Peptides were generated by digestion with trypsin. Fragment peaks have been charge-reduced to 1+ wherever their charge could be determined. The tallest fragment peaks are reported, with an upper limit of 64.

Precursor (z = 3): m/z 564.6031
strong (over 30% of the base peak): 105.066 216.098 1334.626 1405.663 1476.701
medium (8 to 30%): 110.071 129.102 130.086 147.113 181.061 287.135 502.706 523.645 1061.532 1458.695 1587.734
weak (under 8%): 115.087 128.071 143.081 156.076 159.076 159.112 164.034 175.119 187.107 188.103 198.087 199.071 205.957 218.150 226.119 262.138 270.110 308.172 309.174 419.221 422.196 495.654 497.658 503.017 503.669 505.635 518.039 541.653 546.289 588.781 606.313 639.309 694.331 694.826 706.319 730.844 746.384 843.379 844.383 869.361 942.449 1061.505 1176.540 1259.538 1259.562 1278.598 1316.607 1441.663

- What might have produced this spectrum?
  SQAAGTDTVDRGNSNAK - very high

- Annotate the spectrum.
  147.113 -> y1, 218.150 -> y2, 419.221 -> y4, 746.384 -> y7, 1061.532 -> y10, 588.781 -> y11++, 639.309 -> y12++, 1334.626 -> y13, 1405.663 -> y14, 1476.701 -> y15, 216.098 -> b2, 287.135 -> b3, 129.102 -> y1-H2O, 130.086 -> y1-NH3, 844.383 -> y8-NH3, 1316.607 -> y13-H2O, 694.331 -> y14-H2O++, 694.826 -> y14-NH3++, 1458.695 -> y15-H2O, 1587.734 -> y16-NH3, 198.087 -> b2-H2O, 199.071 -> b2-NH3, 270.110 -> b3-NH3, 188.103 -> a2, 115.087 -> internal-AA-CO, 143.081 -> internal-AA, 159.076 -> internal-GT

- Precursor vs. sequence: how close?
  That is an error of +0.2 ppm, since the calculated m/z is 564.6030.

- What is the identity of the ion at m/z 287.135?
  The peak at m/z 287.135 comes from b3, that is, the first 3 residues (SQA), charge 1+.

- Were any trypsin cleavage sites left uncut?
  1 missed, following R11.

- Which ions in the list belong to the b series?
  b2 and b3.